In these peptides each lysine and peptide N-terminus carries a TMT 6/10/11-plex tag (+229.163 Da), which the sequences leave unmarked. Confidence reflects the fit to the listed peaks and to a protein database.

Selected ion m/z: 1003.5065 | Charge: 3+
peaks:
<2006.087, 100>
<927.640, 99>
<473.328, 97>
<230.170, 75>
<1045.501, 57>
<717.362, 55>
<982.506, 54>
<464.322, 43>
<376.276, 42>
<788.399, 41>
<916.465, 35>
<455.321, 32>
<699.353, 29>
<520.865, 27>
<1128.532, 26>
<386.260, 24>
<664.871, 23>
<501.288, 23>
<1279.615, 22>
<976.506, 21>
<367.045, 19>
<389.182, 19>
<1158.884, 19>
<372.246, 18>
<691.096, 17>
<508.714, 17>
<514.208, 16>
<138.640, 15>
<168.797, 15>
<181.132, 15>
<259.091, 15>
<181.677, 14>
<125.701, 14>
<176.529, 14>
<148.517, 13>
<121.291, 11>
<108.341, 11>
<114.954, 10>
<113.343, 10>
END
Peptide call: AAEESAQEMM[Oxidation]EEEEEIPKPK 0.65 or AAEESAQEM[Oxidation]MEEEEEIPKPK 0.35
Same sequence; the site is what is uncertain.
Species: Canis lupus | Neutral mass: 3007.498 Da
Fragment annotation (top candidate): [(230.170, "whole tag"), (259.091, "int EE"), (372.246, "b(2)"), (376.276, "y(1)"), (455.321, "y(2)-H2O"), (464.322, "y(4)++"), (473.328, "y(2)"), (501.288, "b(3)"), (520.865, "y(5)++"), (699.353, "b(5)-H2O"), (717.362, "b(5)"), (788.399, "b(6)"), (916.465, "b(7)"), (927.640, "y(4)"), (982.506, "y(12)++"), (1045.501, "b(8)")]

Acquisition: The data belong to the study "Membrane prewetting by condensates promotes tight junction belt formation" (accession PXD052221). Species of origin: Canis lupus familiaris. Sample details: strain: MDCK-II. Proteolysis was carried out with trypsin. Tandem mass spectra were obtained on Orbitrap Fusion Lumos.